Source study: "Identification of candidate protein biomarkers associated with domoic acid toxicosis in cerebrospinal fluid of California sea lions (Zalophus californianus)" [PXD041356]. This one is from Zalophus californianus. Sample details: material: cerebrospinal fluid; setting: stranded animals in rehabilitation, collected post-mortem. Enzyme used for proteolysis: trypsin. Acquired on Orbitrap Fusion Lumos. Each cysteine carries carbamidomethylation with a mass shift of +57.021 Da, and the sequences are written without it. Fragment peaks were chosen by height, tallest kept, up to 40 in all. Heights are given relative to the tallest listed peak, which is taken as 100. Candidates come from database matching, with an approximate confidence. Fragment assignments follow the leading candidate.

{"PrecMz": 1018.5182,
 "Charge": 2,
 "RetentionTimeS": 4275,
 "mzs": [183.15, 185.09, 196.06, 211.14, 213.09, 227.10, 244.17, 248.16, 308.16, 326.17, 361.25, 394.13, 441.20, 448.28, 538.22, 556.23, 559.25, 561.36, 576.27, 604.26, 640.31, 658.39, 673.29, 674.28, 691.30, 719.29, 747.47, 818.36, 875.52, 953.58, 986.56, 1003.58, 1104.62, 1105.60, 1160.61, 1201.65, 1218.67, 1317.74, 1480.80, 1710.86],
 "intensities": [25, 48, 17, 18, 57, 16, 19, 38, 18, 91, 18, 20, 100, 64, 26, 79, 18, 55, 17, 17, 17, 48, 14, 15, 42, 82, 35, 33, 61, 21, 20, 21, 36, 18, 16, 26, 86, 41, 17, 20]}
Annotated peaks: y2 (248.16), y3 (361.25), y4 (448.28), y5 (561.36), y7 (747.47), y9 (875.52), y10 (1003.58), y11 (1104.62), y12 (1218.67), y13 (1317.74), y14 (1480.80), y16 (1710.86), b2 (213.09), b3 (326.17), b4 (441.20), b5 (556.23), b6 (719.29), b7 (818.36), y10-NH3 (986.56), y12-NH3 (1201.65), b3-H2O (308.16), b5-H2O (538.22), a2 (185.09), a6 (691.30), int. PL-CO (183.15), int. PL (211.14), int. DDY (394.13), int. PLDDY (604.26)
Call: DPLDDYVNTQGASVLSLTK 0.99
Chemical formula: C88H142N22O33; Calculated mass: 2035.0110 Da; Share of listed intensity explained: 83%; Cleavages seen: 14 of 18; Source protein: Plasminogen (PLG, A0A6J2DWR4); Organism: Zalophus californianus; Precursor neutral mass: 2035.022 Da; Peptide ends: one end was not made by the enzyme; Order not shown by the fragments: D1-P2, G11-A12, S13-V14, T18-K19